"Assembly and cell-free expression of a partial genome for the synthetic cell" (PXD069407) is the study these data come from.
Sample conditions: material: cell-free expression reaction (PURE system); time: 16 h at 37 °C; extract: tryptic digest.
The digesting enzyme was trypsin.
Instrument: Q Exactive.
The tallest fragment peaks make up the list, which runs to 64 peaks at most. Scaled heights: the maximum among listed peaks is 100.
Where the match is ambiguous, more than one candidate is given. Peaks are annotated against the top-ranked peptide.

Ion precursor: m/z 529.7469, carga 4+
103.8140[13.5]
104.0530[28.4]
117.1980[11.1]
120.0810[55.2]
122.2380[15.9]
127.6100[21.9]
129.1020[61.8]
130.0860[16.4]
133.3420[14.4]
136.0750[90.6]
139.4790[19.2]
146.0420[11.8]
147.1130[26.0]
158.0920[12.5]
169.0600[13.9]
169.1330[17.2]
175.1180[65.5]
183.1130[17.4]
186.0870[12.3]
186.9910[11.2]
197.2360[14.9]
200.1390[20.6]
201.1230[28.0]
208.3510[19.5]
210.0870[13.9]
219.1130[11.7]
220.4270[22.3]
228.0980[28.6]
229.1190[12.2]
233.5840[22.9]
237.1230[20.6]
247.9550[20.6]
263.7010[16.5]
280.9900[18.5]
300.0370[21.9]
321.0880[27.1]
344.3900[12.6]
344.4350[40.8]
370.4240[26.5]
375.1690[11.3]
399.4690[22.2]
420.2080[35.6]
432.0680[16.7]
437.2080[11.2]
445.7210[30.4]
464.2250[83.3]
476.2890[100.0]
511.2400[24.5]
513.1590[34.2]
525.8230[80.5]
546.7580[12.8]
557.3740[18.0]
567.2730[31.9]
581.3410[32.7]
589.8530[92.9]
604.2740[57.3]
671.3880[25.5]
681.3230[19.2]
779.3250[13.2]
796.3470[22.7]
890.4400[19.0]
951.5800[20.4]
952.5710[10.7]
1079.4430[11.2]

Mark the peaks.
104.0530 (Imm-M); 120.0810 (Imm-F); 129.1020 (y1-18); 130.0860 (y1-17); 136.0750 (Imm-Y); 147.1130 (y1); 200.1390 (y2-18); 201.1230 (y2-17); 420.2080 (y4); 437.2080 (b7-17(2+)); 445.7210 (b7(2+)); 511.2400 (b8(2+)); 546.7580 (b9(2+)); 567.2730 (y5); 604.2740 (b10(2+)); 681.3230 (y6); 779.3250 (y7-17); 796.3470 (y7); 890.4400 (b7)

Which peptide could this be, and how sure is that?
KYRPETDMADLDNFDSAK
Reliability: almost certain

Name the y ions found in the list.
y1, y4, y5, y6 and y7.

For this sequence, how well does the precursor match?
The error is +0.3 ppm relative to the theoretical m/z of 529.7467.

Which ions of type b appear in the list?
b7, b8, b9 and b10.